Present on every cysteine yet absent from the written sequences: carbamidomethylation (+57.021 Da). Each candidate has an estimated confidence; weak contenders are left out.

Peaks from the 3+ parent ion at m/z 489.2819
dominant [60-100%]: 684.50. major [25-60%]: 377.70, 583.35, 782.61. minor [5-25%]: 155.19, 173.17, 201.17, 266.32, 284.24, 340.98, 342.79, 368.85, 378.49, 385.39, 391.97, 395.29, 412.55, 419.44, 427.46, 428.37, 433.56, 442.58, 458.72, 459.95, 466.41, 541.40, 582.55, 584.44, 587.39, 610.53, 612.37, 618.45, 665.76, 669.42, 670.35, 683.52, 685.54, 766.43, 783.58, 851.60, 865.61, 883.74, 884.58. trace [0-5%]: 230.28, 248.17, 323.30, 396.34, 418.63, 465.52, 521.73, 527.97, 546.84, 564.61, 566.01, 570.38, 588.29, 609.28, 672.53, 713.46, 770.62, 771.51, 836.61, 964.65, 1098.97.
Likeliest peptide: VLHFDGITVVTEK[+8.0142]
Confidence: 99%
Share of listed intensity explained: 61%; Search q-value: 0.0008; From protein: Methylcytosine dioxygenase TET1 (Tet1, Q3URK3); Residues: 1310-1322; Organism: Mus musculus; Neutral mass: 1464.824 Da
Peaks accounted for:
m/z 155.19: y1
m/z 266.32: y2-H2O
m/z 284.24: y2
m/z 342.79: y6(2+)
m/z 385.39: y3
m/z 391.97: b7(2+)
m/z 433.56: b8-H2O(2+)
m/z 442.58: b8(2+)
m/z 466.41: y4-H2O
m/z 541.40: b10(2+)
m/z 583.35: y5
m/z 584.44: y5 M+1
m/z 612.37: b5
m/z 618.45: y11-H2O(2+)
m/z 669.42: b6
m/z 684.50: y6
m/z 685.54: y6 M+1
m/z 782.61: b7
m/z 783.58: b7 M+1
m/z 836.61: y8-H2O
m/z 865.61: b8-H2O
m/z 883.74: b8
m/z 884.58: b8 M+1
m/z 964.65: b9-H2O

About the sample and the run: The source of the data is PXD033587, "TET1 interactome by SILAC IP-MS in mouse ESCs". Taxonomy: Mus musculus. Experimental condition: material: embryonic stem cells; silac mix: empty vector IP (light) vs Tet1 FLAG IP (heavy). Proteolytic enzyme: trypsin. The mass spectrometer used was LTQ Orbitrap Velos, with CID as the fragmentation method. The fragment scans are low resolution (about ±0.5 m/z).